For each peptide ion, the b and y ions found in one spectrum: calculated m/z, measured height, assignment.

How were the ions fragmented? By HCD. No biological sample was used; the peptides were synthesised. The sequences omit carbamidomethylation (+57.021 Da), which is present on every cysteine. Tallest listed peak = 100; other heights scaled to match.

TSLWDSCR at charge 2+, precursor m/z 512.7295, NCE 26
175.119 6 y1+
189.087 25 b2+
302.171 4 b3+
335.150 2 y2+
362.148 7 y5++
418.690 15 y6++
422.182 20 y3+
488.250 5 b4+
537.209 68 y4+
723.288 100 y5+
836.372 41 y6+
923.404 8 y7+

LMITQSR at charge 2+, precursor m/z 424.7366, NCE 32
175.119 8 y1+
245.132 18 b2+
246.132 2 y4++
262.151 3 y2+
390.210 8 y3+
491.257 48 y4+
587.322 3 b5+
604.341 100 y5+
735.382 29 y6+

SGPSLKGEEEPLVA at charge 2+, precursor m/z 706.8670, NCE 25
189.123 21 y2+
399.260 20 y4+
442.230 4 b5+
507.741 10 b10++
556.267 100 b11++
570.325 3 b6+
612.809 64 b12++
634.840 2 y12++
662.343 31 b13++
756.389 3 b8+
885.431 5 b9+
971.504 1 y9+
1014.474 41 b10+
1224.611 29 b12+

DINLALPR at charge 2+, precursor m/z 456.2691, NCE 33
175.119 10 y1+
229.118 23 b2+
272.172 21 y2+
343.161 25 b3+
385.256 24 y3+
456.293 100 y4+
569.377 34 y5+
683.420 87 y6+